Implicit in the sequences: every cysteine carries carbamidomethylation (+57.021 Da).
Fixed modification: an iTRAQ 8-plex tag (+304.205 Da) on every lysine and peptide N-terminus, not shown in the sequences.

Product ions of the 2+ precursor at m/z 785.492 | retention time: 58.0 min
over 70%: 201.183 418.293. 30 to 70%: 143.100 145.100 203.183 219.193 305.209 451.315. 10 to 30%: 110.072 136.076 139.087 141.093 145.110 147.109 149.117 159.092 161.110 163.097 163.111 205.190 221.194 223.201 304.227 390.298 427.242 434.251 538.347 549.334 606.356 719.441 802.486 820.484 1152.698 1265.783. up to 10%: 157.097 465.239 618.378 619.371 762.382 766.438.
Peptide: IMGITLVSK
Match probability: 99%
PTMs: only the fixed ones
Formula: C57[13C]14H128N16[15N]2O18S
Explained intensity: 31%
Bonds covered: 7 of 8
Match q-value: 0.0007
Protein match: Lymphatic vessel endothelial hyaluronic acid receptor 1 (LYVE1, Q9Y5Y7)
Residues: 38-46
Neutral mass: 1568.969 Da
Order taken from the database: L6-V7
What each peak is:
- 305.209: tag ion
- 390.298: a1
- 418.293: b1
- 451.315: y1
- 538.347: y2
- 549.334: b2
- 606.356: b3
- 719.441: b4
- 820.484: b5
- 1152.698: y8

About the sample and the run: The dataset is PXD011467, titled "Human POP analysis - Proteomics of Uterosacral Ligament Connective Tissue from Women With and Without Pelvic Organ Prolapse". The sample originates from Homo sapiens. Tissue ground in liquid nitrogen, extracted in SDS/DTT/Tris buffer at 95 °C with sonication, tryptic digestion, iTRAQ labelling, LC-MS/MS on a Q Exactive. Sample conditions: material: uterosacral ligament connective tissue. Protein digestion was performed with trypsin. The instrument was Q Exactive.